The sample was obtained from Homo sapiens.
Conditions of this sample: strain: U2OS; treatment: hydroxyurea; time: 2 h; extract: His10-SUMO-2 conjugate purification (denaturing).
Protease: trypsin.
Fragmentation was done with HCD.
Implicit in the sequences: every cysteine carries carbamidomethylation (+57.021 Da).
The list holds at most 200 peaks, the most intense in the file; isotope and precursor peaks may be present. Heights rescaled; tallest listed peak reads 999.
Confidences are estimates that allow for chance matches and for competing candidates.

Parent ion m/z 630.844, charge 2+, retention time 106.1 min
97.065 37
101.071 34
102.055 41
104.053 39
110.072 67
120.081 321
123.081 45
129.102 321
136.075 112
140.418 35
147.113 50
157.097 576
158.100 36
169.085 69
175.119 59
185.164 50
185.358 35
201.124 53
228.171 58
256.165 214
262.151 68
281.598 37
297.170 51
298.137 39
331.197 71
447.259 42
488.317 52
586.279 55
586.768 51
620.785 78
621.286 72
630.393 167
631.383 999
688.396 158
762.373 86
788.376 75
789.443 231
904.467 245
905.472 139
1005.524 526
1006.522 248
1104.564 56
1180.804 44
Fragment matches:
- y1 +R, 175.119
- y2 +S, 262.151
- y4 +IL, 488.317
- y6 +AE, 688.396
- y7 +T, 789.443
- y8 +D, 904.467
- y9 +T, 1005.524
- b1 +(carb)-L, 157.097
- b2 +V, 256.165
- a1, 129.102
- a2, 228.171
- internal-VT, 201.124
- imm(E), 102.055
- b1 13C, 158.100
- y8 13C, 905.472
- y9 13C, 1006.522
Best hit: (carb)-LVTDTAEILSR (99%)
Modifications: carbamylation on the N-terminus
Protein: Zinc fingers and homeoboxes protein 2 (ZHX2, Q9Y6X8)
Stretches of unproven order: A6-E7